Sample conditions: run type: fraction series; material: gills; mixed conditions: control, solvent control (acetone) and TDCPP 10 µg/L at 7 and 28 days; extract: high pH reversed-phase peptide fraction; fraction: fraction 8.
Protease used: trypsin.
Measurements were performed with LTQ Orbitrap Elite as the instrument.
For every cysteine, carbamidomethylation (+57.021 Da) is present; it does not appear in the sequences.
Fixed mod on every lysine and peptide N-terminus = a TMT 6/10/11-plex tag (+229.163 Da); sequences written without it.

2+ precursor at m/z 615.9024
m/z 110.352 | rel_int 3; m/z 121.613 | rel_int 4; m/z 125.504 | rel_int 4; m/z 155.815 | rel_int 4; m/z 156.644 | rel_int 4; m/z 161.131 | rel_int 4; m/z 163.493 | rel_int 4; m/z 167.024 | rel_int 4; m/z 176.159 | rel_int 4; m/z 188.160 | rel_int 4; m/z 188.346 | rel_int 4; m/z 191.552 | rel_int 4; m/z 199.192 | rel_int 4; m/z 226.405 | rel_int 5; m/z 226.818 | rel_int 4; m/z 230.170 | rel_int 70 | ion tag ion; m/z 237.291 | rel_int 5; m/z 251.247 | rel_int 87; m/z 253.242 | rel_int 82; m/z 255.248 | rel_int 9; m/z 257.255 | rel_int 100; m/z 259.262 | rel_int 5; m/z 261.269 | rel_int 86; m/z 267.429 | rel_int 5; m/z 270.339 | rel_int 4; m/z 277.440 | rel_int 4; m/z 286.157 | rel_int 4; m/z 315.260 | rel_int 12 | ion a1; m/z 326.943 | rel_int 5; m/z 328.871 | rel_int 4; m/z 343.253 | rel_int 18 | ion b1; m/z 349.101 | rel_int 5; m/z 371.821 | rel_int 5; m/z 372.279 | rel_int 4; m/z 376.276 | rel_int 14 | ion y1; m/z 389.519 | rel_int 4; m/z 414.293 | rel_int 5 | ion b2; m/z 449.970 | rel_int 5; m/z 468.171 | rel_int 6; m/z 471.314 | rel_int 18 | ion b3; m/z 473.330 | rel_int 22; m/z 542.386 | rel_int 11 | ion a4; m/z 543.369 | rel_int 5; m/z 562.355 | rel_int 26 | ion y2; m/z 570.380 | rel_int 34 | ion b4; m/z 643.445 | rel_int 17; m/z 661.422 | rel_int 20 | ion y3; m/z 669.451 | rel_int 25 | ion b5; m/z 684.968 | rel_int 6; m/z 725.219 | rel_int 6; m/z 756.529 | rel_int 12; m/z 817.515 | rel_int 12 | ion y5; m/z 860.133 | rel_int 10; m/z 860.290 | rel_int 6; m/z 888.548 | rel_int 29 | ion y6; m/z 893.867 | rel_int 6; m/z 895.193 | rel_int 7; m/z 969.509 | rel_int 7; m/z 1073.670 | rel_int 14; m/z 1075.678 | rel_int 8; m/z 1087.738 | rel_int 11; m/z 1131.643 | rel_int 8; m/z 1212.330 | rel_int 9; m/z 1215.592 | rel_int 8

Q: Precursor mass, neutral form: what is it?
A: From (m/z − 1.00728) × 2 we get 1229.790 Da.

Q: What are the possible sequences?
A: LAGVVWK, probability 0.99

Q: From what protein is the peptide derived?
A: Calpain-5 (MGAL_10B035565, A0A8B6C5I5), residues 52 to 58.

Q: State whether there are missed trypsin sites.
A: It has none.

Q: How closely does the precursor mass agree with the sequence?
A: m/z (calc) = 615.9024; error = +0.1 ppm.